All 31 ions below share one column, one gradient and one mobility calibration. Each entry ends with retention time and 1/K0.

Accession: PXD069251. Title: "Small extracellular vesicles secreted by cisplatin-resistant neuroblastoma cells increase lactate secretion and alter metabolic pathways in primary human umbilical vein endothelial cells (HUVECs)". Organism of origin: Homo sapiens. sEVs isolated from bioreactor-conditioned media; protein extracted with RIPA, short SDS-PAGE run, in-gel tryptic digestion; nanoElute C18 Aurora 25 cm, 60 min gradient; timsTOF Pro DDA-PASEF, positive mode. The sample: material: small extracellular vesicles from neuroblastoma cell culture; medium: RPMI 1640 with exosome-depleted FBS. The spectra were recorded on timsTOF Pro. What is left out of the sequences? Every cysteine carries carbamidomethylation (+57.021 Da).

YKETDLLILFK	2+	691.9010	43.9	0.983
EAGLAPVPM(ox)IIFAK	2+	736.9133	44.6	1.010
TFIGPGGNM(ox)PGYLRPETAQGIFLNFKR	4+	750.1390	42.2	0.990
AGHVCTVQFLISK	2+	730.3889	28.0	1.015
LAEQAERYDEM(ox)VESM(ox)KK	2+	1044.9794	15.5	1.172
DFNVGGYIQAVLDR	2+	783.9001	56.0	1.037
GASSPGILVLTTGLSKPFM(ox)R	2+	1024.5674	44.3	1.314
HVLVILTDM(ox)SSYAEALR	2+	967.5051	38.1	1.182
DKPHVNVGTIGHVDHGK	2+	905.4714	11.6	1.104
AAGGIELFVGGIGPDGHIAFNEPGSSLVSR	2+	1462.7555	50.0	1.382
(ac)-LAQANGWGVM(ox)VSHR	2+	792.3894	27.0	1.101
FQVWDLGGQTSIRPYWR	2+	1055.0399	44.3	1.227
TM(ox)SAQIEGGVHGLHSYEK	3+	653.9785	16.2	0.965
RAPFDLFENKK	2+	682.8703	25.2	0.972
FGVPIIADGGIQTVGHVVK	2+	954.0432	41.7	1.299
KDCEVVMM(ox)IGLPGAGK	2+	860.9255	32.5	1.079
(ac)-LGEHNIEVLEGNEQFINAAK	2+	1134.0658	47.3	1.251
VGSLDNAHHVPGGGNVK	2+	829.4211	11.6	1.042
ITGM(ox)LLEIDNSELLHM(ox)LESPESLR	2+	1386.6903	50.4	1.388
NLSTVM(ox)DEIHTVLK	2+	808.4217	36.0	1.100
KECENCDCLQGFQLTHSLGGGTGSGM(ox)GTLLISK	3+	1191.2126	37.0	1.098
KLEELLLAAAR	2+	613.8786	33.6	0.932
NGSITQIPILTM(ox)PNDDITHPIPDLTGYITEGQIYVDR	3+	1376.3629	55.7	1.144
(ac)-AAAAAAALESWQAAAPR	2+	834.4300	55.8	1.159
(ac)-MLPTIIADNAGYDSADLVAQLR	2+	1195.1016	49.7	1.268
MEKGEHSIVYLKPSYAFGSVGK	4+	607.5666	28.2	0.930
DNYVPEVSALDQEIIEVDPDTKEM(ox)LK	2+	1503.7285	48.5	1.399
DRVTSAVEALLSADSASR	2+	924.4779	45.3	1.112
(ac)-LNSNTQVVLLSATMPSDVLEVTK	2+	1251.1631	55.1	1.325
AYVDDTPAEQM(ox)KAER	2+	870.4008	12.4	1.075
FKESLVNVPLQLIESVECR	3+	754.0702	55.0	0.930